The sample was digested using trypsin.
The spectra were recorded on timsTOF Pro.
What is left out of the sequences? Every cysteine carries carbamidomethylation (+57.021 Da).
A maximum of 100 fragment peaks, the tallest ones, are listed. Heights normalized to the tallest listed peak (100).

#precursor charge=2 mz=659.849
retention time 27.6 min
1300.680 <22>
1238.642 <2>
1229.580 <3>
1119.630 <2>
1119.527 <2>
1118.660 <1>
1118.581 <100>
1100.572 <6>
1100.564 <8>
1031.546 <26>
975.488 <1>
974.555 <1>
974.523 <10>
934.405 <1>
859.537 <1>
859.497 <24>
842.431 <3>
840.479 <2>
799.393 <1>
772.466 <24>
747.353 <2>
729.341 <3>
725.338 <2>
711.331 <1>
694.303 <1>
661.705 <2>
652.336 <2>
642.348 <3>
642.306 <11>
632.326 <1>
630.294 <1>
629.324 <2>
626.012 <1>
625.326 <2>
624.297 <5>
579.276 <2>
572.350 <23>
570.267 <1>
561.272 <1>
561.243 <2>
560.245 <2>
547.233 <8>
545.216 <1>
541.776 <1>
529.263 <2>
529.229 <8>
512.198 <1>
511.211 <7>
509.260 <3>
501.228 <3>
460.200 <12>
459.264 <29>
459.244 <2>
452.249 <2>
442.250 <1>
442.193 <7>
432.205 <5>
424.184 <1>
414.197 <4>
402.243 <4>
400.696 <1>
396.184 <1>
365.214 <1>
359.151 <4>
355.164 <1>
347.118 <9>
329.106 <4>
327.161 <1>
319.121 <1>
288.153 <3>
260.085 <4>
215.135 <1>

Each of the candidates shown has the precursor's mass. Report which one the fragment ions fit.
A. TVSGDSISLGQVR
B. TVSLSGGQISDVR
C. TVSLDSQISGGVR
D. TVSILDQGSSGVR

(A)
Matched b and y fragment ions: 12 for A, 3 for B, 3 for C and 3 for D.

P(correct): 99%
Explained peaks: 1118.581 [y11]; 459.264 [y4]; 1031.546 [y10]; 772.466 [y7]; 859.497 [y8]; 572.350 [y5]; 460.200 [b5]; 642.306 [b7-H2O]; 974.523 [y9]; 347.118 [int SGDS]; 547.233 [b6]; 529.229 [b6-H2O]; 442.193 [b5-H2O]; 1100.572 [y11-H2O]; 432.205 [a5]; 402.243 [y3]; 260.085 [int SGD]; 729.341 [b8-H2O]; 642.348 [y6-NH3]; 842.431 [b9-H2O]; 288.153 [b3]; 747.353 [b8]; 327.161 [b4-H2O]